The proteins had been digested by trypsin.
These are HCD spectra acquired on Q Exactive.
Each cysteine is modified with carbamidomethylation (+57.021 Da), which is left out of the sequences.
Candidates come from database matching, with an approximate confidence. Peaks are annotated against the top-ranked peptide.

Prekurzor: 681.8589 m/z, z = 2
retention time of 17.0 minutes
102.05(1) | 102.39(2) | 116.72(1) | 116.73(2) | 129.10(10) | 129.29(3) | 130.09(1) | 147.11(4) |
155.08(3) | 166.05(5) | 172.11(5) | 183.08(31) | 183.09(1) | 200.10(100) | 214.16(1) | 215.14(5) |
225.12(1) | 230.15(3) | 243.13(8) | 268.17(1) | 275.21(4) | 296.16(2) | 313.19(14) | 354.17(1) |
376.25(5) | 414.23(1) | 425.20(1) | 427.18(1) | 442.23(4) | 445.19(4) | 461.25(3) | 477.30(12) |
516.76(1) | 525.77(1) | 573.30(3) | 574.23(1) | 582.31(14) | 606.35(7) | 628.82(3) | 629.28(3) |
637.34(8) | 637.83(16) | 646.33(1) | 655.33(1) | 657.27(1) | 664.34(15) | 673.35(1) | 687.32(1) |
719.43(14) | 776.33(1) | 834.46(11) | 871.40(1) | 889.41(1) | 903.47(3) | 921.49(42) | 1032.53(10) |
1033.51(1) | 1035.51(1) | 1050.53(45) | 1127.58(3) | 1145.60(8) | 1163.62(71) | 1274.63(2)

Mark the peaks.
147.11 y1 +K, 275.21 y2 +K, 376.25 y3 +T, 477.30 y4 +T, 606.35 y5 +E, 719.43 y6 +L, 834.46 y7 +D, 921.49 y8 +S, 461.25 y8^2+, 1050.53 y9 +E, 525.77 y9^2+, 1163.62 y10 +L, 582.31 y10^2+, 200.10 b2 +AQ, 313.19 b3 +L, 442.23 b4 +E, 129.10 y1-H2O, 130.09 y1-NH3, 903.47 y8-H2O, 1032.53 y9-H2O, 1033.51 y9-NH3, 516.76 y9-H2O^2+, 1145.60 y10-H2O, 573.30 y10-H2O^2+, 637.34 y11-H2O^2+, 637.83 y11-NH3^2+, 183.08 b2-NH3, 296.16 b3-NH3, 425.20 b4-NH3, 172.11 a2, 414.23 a4, 673.35 precursor-NH3^2+, 215.14 int. LE-CO, 225.12 int. LE-H2O, 230.15 int. TK, 243.13 int. LE, 445.19 int. LESD, 102.05 immonium E

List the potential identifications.
AQLESDLETTKK (0.99)

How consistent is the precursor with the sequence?
The deviation from the calculated m/z of 681.8592 is -0.4 ppm.

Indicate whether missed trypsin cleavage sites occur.
1 found, after K11.

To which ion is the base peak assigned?
m/z 200.10: b2, the first 2 residues (AQ), charge 1+.

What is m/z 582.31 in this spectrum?
Peak at m/z 582.31, assigned y10^2+: the last 10 residues (LESDLETTKK), charge 2+.